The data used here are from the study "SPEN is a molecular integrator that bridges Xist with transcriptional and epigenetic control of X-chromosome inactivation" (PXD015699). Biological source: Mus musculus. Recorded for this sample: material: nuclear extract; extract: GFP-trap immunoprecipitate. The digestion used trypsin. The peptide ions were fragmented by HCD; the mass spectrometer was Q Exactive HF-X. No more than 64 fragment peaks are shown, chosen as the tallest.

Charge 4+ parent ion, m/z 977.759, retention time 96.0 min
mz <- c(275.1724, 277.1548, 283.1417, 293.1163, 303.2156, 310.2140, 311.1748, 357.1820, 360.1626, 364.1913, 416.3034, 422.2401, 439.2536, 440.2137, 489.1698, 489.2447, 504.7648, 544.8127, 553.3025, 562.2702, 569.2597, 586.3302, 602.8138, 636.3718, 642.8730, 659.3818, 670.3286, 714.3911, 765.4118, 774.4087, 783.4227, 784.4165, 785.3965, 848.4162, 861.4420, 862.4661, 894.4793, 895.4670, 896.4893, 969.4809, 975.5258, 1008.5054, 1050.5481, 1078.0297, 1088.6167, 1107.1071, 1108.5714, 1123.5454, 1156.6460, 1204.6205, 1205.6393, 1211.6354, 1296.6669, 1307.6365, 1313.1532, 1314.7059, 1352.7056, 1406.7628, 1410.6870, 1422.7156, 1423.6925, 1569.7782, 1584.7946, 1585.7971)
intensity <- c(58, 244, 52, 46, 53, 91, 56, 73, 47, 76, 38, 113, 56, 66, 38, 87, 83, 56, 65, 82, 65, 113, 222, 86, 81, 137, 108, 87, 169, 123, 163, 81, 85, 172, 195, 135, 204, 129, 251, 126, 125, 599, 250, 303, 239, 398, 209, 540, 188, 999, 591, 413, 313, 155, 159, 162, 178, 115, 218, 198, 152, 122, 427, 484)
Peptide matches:
#1 YLSFEAEEKLAEWVLIQREQQLPVNEETLFQK (confidence 90%)
Mods: none; Molecular formula: C179H275N43O55; Calculated mass: 3907.0044 Da; Backbone bonds with an ion: 12 of 31; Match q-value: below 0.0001; From protein: Pogo transposable element with ZNF domain (Pogz, Q8BZH4); Protein positions: 1018-1049; Organism: Mus musculus; Measured neutral mass: 3907.007 Da; Order not shown by the fragments: Y1-L2, F4-E12, I16-L22, P23-V24, N25-E26, T28-L29, Q31-K32
Ions assigned:
  275.17 y2+
  422.24 y3+
  636.37 y5+
  765.41 y6+
  1008.51 y8+
  1204.62 y10+
  602.81 y10++
  1050.55 y17++
  1107.11 y18++
  1156.65 y19++
  277.15 b2+
  364.19 b3+
  1410.69 b12+
  848.42 b14++
  1352.71 b22++
  714.39 y12-H2O++
  440.21 int(PVNE)
  569.26 int(PVNEE)
Probably co-isolated: IPVIENLGATLDQFDAIDFSDNEIRK [z=3] - y2+ 303.22, b3+ 310.21, y5+ 659.38, y6+ 774.41, y7+ 861.44, y9+ 1123.55